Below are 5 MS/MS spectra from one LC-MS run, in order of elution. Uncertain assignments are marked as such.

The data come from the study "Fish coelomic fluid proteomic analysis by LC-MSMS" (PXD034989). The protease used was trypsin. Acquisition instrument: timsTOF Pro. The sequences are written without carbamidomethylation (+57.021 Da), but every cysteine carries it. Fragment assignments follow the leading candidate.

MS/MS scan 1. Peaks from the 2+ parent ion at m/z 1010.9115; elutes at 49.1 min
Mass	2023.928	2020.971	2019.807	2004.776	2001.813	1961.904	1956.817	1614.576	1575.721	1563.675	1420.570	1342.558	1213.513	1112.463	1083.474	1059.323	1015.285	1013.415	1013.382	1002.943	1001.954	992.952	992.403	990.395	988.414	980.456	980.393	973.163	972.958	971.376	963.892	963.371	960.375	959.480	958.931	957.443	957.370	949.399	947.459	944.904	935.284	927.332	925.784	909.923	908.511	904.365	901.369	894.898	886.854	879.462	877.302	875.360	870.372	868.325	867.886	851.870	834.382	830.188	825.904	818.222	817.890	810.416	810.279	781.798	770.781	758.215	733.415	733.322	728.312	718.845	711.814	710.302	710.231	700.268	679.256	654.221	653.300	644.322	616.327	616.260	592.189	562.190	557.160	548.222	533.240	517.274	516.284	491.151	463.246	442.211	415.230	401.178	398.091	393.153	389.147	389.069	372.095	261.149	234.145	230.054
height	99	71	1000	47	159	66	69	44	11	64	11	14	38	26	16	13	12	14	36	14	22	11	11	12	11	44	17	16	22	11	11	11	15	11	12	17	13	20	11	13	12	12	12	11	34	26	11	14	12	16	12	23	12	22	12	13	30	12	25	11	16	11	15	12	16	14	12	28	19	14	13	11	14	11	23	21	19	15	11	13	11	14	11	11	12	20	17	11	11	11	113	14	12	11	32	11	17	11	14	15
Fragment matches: 415.230 = y5; 516.284 = y6 +T; 733.322 = y8 +GC; 834.382 = y9 +T; 949.399 = y10 +D; 1112.463 = y11 +Y; 1213.513 = y12 +T; 1342.558 = y13 +E; 868.325 = y16^2 +DM[Oxidation]M; 401.178 = b3 +VWD; 548.222 = b4 +M[Oxidation]; 679.256 = b5 +M; 728.312 = y14-18^2
Leading candidate: VWDM[Oxidation]METYDTGCTPGGGK (75%) or VWDMM[Oxidation]ETYDTGCTPGGGK (10%)
Positional isomers that this scan does not fully resolve.

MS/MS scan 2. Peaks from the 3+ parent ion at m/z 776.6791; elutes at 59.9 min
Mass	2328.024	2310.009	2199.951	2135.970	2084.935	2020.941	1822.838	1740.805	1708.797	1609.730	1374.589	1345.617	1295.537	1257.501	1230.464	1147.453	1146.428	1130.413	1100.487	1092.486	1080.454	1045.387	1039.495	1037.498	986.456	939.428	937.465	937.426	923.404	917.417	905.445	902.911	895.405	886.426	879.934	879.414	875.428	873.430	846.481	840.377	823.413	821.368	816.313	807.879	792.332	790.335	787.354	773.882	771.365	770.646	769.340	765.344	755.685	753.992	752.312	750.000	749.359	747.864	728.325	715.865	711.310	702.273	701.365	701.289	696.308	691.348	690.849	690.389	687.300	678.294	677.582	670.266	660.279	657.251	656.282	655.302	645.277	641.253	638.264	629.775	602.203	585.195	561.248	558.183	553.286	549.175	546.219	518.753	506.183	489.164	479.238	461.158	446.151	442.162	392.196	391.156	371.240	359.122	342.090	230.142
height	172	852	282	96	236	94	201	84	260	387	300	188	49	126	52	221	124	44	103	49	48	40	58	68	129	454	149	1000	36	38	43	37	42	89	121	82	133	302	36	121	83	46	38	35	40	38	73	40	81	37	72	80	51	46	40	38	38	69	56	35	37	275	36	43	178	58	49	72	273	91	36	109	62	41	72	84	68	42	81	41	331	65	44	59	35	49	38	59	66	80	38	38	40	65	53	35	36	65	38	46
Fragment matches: 392.196 = y3 +NMK; 670.266 = y5 +MM[Oxidation]; 769.340 = y6 +V; 840.377 = y7 +A; 937.426 = y8 +P; 518.753 = y9^2 +V; 747.864 = y13^2; 1609.730 = y14 +D; 1708.797 = y15 +V; 1822.838 = y16 +N; 2084.935 = y18 +DF; 2199.951 = y19 +D; 1100.487 = y19^2; 359.122 = b3 +QDD; 506.183 = b4 +F; 696.308 = b12^2; 895.405 = b16^2; 752.312 = y6-17; 873.430 = y8-64; 902.911 = y16-18^2; 2020.941 = y18-64; 2135.970 = y19-64; 342.090 = b3-17; 489.164 = b4-17; 701.289 = b6-18; 702.273 = b6-17; 816.313 = b7-18; 1045.387 = b9-18; 1146.428 = b10-18; 638.264 = b11-17^2; 1374.589 = b12-17; 687.300 = b12-18^2; 821.368 = b15-17^2; 2328.024 = parent; 446.151 = internal DDNT; 660.279 = internal PAVMM[Oxidation]N
Leading candidate: QDDFNVDDNTKVPAVMM[Oxidation]NMK (75%) or QDDFNVDDNTKVPAVM[Oxidation]MNMK (20%) or QDDFNVDDNTKVPAVMMNM[Oxidation]K (5%)
Positional isomers that this scan does not fully resolve.

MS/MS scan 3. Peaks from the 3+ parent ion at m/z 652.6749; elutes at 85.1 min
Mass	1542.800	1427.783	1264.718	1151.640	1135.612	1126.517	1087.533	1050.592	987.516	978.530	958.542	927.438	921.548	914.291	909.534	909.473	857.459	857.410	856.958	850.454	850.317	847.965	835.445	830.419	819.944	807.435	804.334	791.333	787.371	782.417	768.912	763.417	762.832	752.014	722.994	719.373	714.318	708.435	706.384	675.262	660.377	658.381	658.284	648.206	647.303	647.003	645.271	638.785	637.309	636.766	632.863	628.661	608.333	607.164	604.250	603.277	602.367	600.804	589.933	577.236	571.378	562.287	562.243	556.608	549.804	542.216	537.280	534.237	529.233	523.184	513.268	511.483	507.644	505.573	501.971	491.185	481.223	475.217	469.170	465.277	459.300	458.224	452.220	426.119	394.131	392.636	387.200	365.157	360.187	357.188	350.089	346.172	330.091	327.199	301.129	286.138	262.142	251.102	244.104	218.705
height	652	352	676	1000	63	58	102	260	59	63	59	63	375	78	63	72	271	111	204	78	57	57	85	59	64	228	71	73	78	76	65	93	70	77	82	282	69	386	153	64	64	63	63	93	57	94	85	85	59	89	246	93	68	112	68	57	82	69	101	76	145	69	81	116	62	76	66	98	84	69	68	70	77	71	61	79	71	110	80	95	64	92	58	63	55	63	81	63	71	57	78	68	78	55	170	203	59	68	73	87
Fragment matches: 571.378 = y5; 708.435 = y6 +H; 921.548 = y8 +NV; 1050.592 = y9 +E; 1151.640 = y10 +T; 1264.718 = y11 +L; 632.863 = y11^2; 1427.783 = y12 +Y; 1542.800 = y13 +D; 856.958 = y15^2 +GL; 244.104 = b2 +GW; 301.129 = b3 +G; 529.233 = b5 +LD; 327.199 = y3-18; 819.944 = y14-17^2; 847.965 = y15-18^2; 787.371 = b7-18; 647.003 = parent-17^3; 286.138 = internal GLD; 357.188 = internal WGL; 458.224 = internal LTEN; 465.277 = internal HLIT; 857.459 = y15^2 iso1
Leading candidate: GWGLDYLTENVHLITPK (99%)

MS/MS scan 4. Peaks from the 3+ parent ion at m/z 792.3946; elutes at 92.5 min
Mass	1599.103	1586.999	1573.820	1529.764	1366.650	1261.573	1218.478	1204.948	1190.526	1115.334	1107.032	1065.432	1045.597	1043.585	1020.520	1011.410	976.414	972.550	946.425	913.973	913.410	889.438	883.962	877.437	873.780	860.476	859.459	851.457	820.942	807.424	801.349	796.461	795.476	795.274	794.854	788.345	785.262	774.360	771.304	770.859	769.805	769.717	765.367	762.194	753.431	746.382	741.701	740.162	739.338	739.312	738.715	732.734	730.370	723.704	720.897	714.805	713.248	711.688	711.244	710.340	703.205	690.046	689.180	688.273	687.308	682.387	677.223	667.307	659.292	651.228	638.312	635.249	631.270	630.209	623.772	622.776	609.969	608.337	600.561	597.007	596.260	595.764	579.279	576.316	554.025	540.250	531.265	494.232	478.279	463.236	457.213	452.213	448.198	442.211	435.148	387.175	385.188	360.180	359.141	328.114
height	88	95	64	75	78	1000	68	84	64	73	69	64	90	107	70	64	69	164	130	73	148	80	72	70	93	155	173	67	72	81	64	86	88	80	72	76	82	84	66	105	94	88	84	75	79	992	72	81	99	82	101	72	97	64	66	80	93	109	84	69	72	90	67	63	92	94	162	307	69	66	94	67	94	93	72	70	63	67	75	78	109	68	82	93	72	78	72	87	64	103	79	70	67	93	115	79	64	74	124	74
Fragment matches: 746.382 = y7; 859.459 = y8 +L; 972.550 = y9 +I; 1043.585 = y10 +A; 913.410 = b8; 1190.526 = b10 +YN; 1261.573 = b11 +A; 682.387 = y7-64
Leading candidate: YFGNFGNLYNAAAILGNPM[Oxidation]IAK (90%)

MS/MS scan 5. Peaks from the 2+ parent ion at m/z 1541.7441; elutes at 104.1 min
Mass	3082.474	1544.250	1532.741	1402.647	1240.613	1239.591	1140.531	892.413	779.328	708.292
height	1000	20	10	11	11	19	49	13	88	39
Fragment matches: 708.292 = y6; 779.328 = y7 +A; 892.413 = y8 +L; 1140.531 = y10 +FT; 1239.591 = y11 +V; 1402.647 = y12 +Y; 1532.741 = parent-18^2; 3082.474 = parent
Leading candidate: ESISDLSNTYTTALLAYVFTLAGDMETR (60%) or something else (40%)